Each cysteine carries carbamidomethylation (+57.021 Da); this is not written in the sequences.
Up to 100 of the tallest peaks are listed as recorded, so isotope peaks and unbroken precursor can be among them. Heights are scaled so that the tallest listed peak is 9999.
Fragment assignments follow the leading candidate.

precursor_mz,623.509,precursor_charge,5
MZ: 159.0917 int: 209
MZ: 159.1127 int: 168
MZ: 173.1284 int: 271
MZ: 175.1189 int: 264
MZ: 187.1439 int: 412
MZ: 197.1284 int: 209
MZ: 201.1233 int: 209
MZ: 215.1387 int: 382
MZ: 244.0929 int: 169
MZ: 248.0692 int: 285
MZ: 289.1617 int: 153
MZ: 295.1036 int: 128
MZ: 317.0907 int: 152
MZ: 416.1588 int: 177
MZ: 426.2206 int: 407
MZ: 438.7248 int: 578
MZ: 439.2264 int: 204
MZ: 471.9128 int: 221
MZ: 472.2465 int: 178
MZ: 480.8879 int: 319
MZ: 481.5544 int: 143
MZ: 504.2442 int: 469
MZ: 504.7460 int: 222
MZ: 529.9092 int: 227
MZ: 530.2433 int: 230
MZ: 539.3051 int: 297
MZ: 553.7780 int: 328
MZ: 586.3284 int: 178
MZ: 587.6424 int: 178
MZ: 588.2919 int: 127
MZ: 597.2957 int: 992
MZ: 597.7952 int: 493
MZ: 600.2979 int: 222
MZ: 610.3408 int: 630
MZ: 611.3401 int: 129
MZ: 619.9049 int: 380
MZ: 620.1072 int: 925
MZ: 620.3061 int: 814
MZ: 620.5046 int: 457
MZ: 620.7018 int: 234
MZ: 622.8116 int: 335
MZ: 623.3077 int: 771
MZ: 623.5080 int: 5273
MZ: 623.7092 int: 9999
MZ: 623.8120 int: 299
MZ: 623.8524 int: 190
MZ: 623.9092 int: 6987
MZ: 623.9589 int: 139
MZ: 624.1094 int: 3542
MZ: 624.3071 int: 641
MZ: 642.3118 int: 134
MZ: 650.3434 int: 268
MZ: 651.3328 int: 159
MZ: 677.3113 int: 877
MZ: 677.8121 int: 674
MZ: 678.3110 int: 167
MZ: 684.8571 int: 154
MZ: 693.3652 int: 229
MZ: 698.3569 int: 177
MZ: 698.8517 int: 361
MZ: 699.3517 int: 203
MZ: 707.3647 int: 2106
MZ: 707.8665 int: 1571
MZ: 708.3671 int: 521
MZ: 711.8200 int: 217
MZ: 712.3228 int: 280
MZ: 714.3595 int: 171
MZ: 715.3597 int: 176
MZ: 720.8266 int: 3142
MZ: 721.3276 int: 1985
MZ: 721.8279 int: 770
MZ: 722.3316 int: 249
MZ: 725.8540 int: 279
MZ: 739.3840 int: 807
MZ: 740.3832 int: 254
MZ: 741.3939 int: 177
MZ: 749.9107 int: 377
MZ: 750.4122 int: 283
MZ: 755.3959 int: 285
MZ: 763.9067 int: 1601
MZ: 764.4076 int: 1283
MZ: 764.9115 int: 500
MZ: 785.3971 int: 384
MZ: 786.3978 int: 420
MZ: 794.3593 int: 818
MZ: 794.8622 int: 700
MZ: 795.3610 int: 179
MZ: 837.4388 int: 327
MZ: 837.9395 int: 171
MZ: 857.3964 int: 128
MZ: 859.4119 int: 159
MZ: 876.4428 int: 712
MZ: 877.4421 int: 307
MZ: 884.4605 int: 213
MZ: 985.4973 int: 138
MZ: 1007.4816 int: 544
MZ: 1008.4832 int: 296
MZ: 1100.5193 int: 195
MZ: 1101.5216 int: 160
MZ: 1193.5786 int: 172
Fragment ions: 175.1189 (y1); 289.1617 (y2); 426.2206 (y3); 539.3051 (y4); 610.3408 (y5); 739.3840 (y6); 876.4428 (y7); 438.7248 (y7²⁺); 1007.4816 (y8); 504.2442 (y8²⁺); 553.7780 (y9²⁺); 1193.5786 (y10); 597.2957 (y10²⁺); 677.3113 (y11²⁺); 720.8266 (y12²⁺); 480.8879 (y12³⁺); 794.3593 (y13²⁺); 529.9092 (y13³⁺); 215.1387 (b2); 650.3434 (b11²⁺); 707.3647 (b12²⁺); 471.9128 (b12³⁺); 763.9067 (b13²⁺); 837.4388 (b14²⁺); 587.6424 (b15³⁺); 859.4119 (y7-NH3); 588.2919 (y10-H2O²⁺); 711.8200 (y12-H2O²⁺); 197.1284 (b2-H2O); 698.3569 (b12-H2O²⁺); 698.8517 (b12-NH3²⁺); 755.3959 (b13-NH3²⁺); 187.1439 (a2); 619.9049 (precursor-H2O⁵⁺); 620.1072 (precursor-NH3⁵⁺); 623.5080 (precursor⁵⁺); 173.1284 (TV-CO internal); 201.1233 (TV internal); 248.0692 (SC internal); 159.0917 (Imm-W); 439.2264 (y7²⁺ M+1); 472.2465 (b12³⁺ M+1); 504.7460 (y8²⁺ M+1); 530.2433 (y13³⁺ M+1); 597.7952 (y10²⁺ M+1); 611.3401 (y5 M+1); 620.3061 (precursor-NH3⁵⁺ M+1); 620.5046 (precursor-NH3⁵⁺ M+2); 620.7018 (precursor-NH3⁵⁺ M+3); 623.7092 (precursor⁵⁺ M+1); 623.9092 (precursor⁵⁺ M+2); 624.1094 (precursor⁵⁺ M+3); 677.8121 (y11²⁺ M+1); 678.3110 (y11²⁺ M+2); 699.3517 (b12-NH3²⁺ M+1); 707.8665 (b12²⁺ M+1); 708.3671 (b12²⁺ M+2); 712.3228 (y12-H2O²⁺ M+1); 721.3276 (y12²⁺ M+1); 721.8279 (y12²⁺ M+2); 722.3316 (y12²⁺ M+3); 740.3832 (y6 M+1); 764.4076 (b13²⁺ M+1); 764.9115 (b13²⁺ M+2); 794.8622 (y13²⁺ M+1); 795.3610 (y13²⁺ M+2); 837.9395 (b14²⁺ M+1); 877.4421 (y7 M+1); 1008.4832 (y8 M+1)
Match: LTVDKSRWQQGNIFSCSVMHEALHNR
Certainty: 0.99
Modifications: only the fixed ones
Molecular formula: C133H209N43O40S2
Monoisotopic mass: 3112.5083 Da
Precursor neutral mass: 3112.509 Da

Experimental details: Enzyme used for proteolysis: trypsin. The experiment used HCD for fragmentation.